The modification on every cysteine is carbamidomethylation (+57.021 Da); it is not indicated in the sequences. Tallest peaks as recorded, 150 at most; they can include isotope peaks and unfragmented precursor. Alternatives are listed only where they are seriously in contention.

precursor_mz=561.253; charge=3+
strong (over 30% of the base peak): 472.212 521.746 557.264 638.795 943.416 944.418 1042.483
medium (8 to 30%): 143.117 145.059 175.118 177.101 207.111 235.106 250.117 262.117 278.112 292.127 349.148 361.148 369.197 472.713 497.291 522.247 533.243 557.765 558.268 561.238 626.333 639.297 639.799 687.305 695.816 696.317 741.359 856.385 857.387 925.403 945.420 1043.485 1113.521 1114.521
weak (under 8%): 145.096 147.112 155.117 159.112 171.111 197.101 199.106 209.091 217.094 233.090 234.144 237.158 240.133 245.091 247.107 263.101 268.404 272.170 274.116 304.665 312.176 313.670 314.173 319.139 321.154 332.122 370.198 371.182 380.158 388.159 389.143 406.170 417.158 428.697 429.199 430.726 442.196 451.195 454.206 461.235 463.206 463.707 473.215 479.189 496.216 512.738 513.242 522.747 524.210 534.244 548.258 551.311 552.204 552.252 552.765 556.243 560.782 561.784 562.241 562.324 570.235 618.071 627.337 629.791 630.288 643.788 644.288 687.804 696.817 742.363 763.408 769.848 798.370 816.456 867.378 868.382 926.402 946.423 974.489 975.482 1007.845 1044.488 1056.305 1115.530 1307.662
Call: SGFNYAVSDDEKGHR
Assignment confidence: 0.99
Lower-ranked matches: none found
Modified residues: none
Elemental formula: C71H104N22O26
Protein: Asparaginase (Fjoh_2037, A5FIA2)
Observed mass: 1680.737 Da
Assignments: 943.42 = y8 | 557.26 = y10^2 | 472.21 = y8^2 | 521.75 = y9^2 | 944.42 = y8 isotope | 1042.48 = y9 | 638.80 = y11^2 | 557.77 = y10^2 isotope | 369.20 = y3 | 1113.52 = y10 | 522.25 = y9^2 isotope | 349.15 = internal-NYA | 262.12 = internal-FN | 695.82 = y12^2 | 1043.49 = y9 isotope | 741.36 = y6 | 250.12 = internal-NY-CO | 639.30 = y11^2 isotope | 175.12 = y1 | 278.11 = internal-NY | 626.33 = y5 | 472.71 = y8^2 isotope | 696.32 = y12^2 isotope | 856.39 = y7 | 292.13 = b3 | 143.12 = internal-AV-CO | 497.29 = y4 | 1114.52 = y10 isotope | 235.11 = internal-YA | 207.11 = internal-YA-CO | 687.31 = y12-NH3^2 | 945.42 = y8 2nd isotope | 145.06 = b2 | 639.80 = y11^2 2nd isotope | 558.27 = y10^2 2nd isotope | 925.40 = y8-H2O | 857.39 = y7 isotope | 171.11 = internal-AV | 926.40 = y8-H2O isotope | 742.36 = y6 isotope | 389.14 = b4-NH3 | 313.67 = y5^2 | 463.21 = y8-H2O^2 | 687.80 = y12-NH3^2 isotope | 522.75 = y9^2 2nd isotope | 630.29 = y11-NH3^2 | 312.18 = y2 | 1044.49 = y9 2nd isotope | 406.17 = b4 | 371.18 = y6^2 | 696.82 = y12^2 2nd isotope | 428.70 = y7^2 | 627.34 = y5 isotope | 1115.53 = y10 2nd isotope | 274.12 = b3-H2O | 319.14 = internal-GFN | 370.20 = y3 isotope | 548.26 = y10-H2O^2 | 463.71 = y8-H2O^2 isotope | 304.67 = y5-H2O^2 | 946.42 = y8 3rd isotope | 473.22 = y8^2 2nd isotope | 496.22 = internal-FNYA | 552.20 = b5-NH3 | 429.20 = y7^2 isotope | 314.17 = y5^2 isotope | 388.16 = b4-H2O | 512.74 = y9-H2O^2 | 629.79 = y11-H2O^2 | 417.16 = internal-VSDD

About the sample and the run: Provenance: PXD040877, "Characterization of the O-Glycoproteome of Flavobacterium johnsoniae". Biological source: Flavobacterium johnsoniae UW101. Recorded for this sample: strain: UW101; material: soluble fraction; extract: SDS-PAGE gel bands, trypsin digest. The proteins were cleaved with trypsin. Tandem mass spectra were obtained on Orbitrap Fusion Lumos.